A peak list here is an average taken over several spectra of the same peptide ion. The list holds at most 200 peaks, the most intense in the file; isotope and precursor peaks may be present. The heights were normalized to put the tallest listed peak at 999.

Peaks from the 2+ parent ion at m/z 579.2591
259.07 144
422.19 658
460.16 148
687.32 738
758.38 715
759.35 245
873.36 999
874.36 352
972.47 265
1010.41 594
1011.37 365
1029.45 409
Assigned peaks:
y3	422.19
y9	1010.41
Leading candidate: FDGDDSVFQK
Estimated confidence: 90%
Also possible: -
Elemental formula: C51H72N12O19
Monoisotopic mass: 1156.5037 Da
Explained intensity: 22%
Stretches of unproven order: D2-V7, F8-K10

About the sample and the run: The sample comes from Zea mays. MS/MS fragmentation: HCD. Expect fragment mass errors of up to 0.5 m/z.